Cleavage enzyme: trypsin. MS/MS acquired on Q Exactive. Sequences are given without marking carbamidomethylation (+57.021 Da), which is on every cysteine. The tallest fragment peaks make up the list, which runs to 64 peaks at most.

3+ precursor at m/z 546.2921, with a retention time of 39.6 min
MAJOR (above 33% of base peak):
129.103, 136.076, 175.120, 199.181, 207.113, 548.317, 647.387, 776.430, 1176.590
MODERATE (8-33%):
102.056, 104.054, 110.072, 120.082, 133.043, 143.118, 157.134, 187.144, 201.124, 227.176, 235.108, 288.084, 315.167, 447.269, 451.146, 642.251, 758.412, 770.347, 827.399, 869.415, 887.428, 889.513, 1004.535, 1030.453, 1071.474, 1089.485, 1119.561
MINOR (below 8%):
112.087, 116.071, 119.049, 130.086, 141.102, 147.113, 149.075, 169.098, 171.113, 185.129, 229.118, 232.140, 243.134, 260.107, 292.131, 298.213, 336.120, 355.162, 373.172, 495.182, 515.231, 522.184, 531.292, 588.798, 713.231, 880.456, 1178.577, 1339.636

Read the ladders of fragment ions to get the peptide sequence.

A neutral mass of 1635.854 Da follows from the precursor at m/z 546.2921 with charge 3+.

Here is the y series, read from the C-terminus and starting from water plus a proton (19.018):
y1 175.120: +156.102 = R
y 447.269: +272.149 = an unresolved gap
y 548.317: +101.048 = T
y 647.387: +99.070 = V
y 776.430: +129.043 = E
y 889.513: +113.083 = L/I
y 1004.535: +115.022 = D
y 1119.561: +115.026 = D
y 1176.590: +57.029 = G
The last y ion falls 460.27 short of MH+, which corresponds to an unresolved gap

Here is the b series, read from the N-terminus and starting from a proton (1.007):
b2 227.176: +226.169 = perhaps L/I + L/I
b3 298.213: +71.037 = A

Between the cleavages of b 298.213 and y 1176.590, by the precursor mass: 163.07 = Y

Combined: <226.169>AYGDDLEVT<272.149>R. These steps give only the mass of each gap. L is written for L/I.

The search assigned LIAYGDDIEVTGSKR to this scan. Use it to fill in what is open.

- LI: calculated 226.168, observed 226.169
- GSK: calculated 272.148, observed 272.149
Calculated mass 1635.847 Da; observed 1635.854 Da.

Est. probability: 99%
Peak identities: Imm-E = 102.056; Imm-R-NH3 = 112.087; Imm-Y = 136.076; int. IA-CO = 157.134; y(1) = 175.120; int. IA = 185.129; a(2) = 199.181; int. VT = 201.124; int. AY-CO = 207.113; b(2) = 227.176; int. DI = 229.118; int. AY = 235.108; int. IE = 243.134; int. GDD = 288.084; int. AYG = 292.131; b(3) = 298.213; int. YGD = 336.120; y(4) = 447.269; int. YGDD = 451.146; y(5)-NH3 = 531.292; y(5) = 548.317; y(11) 2+ = 588.798; y(6) = 647.387; y(7)-H2O = 758.412; y(7) = 776.430; y(8) = 889.513; y(9) = 1004.535; y(10) = 1119.561; y(11) = 1176.590